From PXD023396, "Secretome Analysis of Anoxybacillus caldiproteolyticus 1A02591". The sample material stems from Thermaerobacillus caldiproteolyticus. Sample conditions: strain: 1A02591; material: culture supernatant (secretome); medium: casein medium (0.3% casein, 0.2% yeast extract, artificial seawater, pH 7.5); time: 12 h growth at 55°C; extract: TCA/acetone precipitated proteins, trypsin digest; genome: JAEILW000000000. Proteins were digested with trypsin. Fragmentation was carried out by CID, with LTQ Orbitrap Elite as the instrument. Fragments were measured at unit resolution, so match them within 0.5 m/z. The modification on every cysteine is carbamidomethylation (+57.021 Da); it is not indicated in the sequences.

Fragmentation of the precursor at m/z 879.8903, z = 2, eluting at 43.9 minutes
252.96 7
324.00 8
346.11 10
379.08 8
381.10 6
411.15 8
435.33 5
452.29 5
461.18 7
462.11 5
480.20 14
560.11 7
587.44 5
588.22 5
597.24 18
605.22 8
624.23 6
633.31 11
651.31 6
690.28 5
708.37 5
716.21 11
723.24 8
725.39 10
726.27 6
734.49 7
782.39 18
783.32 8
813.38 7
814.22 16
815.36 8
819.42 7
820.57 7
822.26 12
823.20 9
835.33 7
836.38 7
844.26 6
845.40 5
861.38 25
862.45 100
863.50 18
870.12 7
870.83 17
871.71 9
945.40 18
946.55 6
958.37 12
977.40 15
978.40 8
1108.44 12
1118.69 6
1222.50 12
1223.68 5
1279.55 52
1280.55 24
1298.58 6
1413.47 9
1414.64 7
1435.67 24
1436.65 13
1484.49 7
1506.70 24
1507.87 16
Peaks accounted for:
y3 +AQK	346.11
y4 +D	461.18
y5 +Y	624.23
y6 +T	725.39
y7 +G	782.39
y8 +Y	945.40
y9 +Y	1108.44
y10 +N	1222.50
y11 +G	1279.55
y13 +GV	1435.67
y14 +A	1506.70
y15²⁺ +H	822.26
b2 +DH	252.96
b3 +A	324.00
b4 +G	381.10
b5 +V	480.20
b7 +GN	651.31
b8 +Y	814.22
b9 +Y	977.40
b12 +GTY	1298.58
b13 +D	1413.47
b14 +A	1484.49
y6-NH3	708.37
y15-H2O²⁺	813.38
b7-H2O	633.31
a5	452.29
precursor-H2O²⁺	870.83
y6 M+1	726.27
y7 M+1	783.32
b8 M+1	815.36
y8 M+1	946.55
b9 M+1	978.40
y10 M+1	1223.68
b13 M+1	1414.64
y13 M+1	1436.65
y14 M+1	1507.87
Proposed peptides:
* DHAGVGNYYGTYDAQK 99%
Modified residues: none | Elemental formula: C77H107N21O27 | Monoisotopic mass: 1757.7645 Da | Bonds covered: 14 of 15 | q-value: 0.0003 | Taxon: Thermaerobacillus caldiproteolyticus | Residues the ladder does not order: Q15-K16